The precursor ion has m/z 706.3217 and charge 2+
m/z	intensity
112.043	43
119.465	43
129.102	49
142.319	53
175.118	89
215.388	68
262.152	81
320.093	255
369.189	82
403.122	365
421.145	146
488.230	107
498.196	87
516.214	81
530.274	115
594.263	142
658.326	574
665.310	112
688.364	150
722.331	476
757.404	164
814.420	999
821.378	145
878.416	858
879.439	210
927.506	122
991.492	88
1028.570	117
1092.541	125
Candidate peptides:
1. DGM(+15.99)TIGVGAGQM(+15.99)SR - confident, 99%
Theoretical neutral mass: 1410.6231 Da; Precursor mass error: +4.0 ppm; Precursor neutral mass: 1410.629 Da
Explained peaks:
112.043	43	unassigned
119.465	43	unassigned
129.102	49	unassigned
142.319	53	unassigned
175.118	89	y1+
215.388	68	unassigned
262.152	81	y2+
320.093	255	b3+
369.189	82	unassigned
403.122	365	b4-H2O+
421.145	146	b4+
488.230	107	unassigned
498.196	87	unassigned
516.214	81	b5-H2O+
530.274	115	unassigned
594.263	142	y5+
658.326	574	y7-CH4SO+
665.310	112	y6+
688.364	150	unassigned
722.331	476	y7+
757.404	164	unassigned
814.420	999	y9-CH4SO+
821.378	145	y8+
878.416	858	y9+
879.439	210	unassigned
927.506	122	y10-CH4SO+
991.492	88	y10+
1028.570	117	unassigned
1092.541	125	y11+

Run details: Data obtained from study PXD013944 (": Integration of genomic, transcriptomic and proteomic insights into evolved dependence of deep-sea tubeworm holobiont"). The sample: organism: Paraescarpia echinospica with endosymbiont; material: trophosome; setting: deep-sea cold seep. Digestion of the proteins employed trypsin. Measured on LTQ Orbitrap.